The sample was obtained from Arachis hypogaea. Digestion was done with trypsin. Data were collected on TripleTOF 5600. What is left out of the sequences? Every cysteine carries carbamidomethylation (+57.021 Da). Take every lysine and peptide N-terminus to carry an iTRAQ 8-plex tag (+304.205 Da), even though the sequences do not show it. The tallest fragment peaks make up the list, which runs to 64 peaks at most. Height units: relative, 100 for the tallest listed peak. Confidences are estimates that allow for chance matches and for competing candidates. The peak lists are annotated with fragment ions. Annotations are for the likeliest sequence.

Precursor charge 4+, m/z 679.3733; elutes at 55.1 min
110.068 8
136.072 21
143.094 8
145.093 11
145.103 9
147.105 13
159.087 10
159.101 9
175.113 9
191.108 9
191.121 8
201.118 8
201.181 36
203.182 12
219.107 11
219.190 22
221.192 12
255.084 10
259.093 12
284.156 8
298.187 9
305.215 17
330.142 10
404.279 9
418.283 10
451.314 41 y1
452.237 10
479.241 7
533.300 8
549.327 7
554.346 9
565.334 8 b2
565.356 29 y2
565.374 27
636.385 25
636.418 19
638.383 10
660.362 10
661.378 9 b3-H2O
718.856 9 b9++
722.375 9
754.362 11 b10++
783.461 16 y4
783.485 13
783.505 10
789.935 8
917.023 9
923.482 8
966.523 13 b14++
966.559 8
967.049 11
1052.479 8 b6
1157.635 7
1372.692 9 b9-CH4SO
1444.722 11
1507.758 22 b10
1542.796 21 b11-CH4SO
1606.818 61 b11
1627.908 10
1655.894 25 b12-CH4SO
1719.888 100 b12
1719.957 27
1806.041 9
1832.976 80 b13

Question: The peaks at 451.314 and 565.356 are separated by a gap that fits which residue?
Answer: The spacing comes out at 114.042. That corresponds to asparagine (N), residue mass 114.043.

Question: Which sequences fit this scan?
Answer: M(ox)LNEDELRDAVLLVFANK (0.99)